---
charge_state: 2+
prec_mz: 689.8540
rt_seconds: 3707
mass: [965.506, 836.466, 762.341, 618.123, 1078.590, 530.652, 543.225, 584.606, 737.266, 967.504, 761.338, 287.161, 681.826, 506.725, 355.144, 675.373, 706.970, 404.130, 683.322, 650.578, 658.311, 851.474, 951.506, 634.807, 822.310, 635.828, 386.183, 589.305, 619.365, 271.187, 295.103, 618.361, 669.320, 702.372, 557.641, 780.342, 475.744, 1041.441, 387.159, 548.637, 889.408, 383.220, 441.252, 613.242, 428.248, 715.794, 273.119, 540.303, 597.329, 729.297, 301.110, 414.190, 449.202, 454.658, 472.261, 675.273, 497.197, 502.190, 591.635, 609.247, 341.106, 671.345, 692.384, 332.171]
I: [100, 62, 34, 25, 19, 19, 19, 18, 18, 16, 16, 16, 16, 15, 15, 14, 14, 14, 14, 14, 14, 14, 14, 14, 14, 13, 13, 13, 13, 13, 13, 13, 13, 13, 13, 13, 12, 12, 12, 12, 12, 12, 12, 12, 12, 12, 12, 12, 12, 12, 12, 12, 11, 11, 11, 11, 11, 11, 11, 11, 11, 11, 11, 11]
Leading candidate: N[Deamidated]GGAIEFAQLMVK
Confidence: 45%
Precursor neutral mass: 1377.693 Da
Peak identities:
- a4, 273.119
- b4, 301.110
- b5, 414.190
- y5, 618.361
- b8, 761.338
- y7, 836.466
- b9, 889.408
- y8, 965.506
- y9, 1078.590

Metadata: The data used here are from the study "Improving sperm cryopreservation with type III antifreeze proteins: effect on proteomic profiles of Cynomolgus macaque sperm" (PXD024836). Experimental condition: organism: Macaca fascicularis; material: sperm. Digestion was done with trypsin. Instrument = timsTOF Pro.